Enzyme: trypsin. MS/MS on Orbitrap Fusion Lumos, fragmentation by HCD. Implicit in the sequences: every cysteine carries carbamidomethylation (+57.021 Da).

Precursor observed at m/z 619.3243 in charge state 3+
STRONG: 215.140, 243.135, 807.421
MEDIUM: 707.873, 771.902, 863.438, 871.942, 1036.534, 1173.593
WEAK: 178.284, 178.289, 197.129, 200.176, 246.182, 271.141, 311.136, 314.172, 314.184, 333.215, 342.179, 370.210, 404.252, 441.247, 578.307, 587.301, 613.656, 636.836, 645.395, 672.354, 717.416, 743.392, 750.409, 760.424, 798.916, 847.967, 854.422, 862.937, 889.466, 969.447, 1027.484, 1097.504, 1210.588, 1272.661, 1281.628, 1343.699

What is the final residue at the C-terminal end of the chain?
Lysine, i.e. K.

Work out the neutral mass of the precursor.
A neutral mass of 1854.951 Da follows from (m/z − 1.00728) × 3.

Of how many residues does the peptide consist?
The peptide has 18 residues.

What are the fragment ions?
807.421: y16(2+)
243.135: b2
215.140: a2
871.942: y17(2+)
771.902: y15(2+)
1173.593: y10
1036.534: y9
707.873: y13(2+)
863.438: y17-H2O(2+)+i
587.301: y10(2+)
862.937: y17-H2O(2+)
672.354: y12(2+)
314.172: b3
743.392: y14(2+)
889.466: y8
636.836: y11(2+)
1272.661: y11
645.395: y6
333.215: y3
613.656: precursor-NH3(3+)
271.141: internal-AGAA
404.252: y4
246.182: y2
1343.699: y12
760.424: y7

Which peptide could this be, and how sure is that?
#1 IEAGAAAVHFEDQLASVK, 99%

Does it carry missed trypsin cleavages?
No missed cleavages.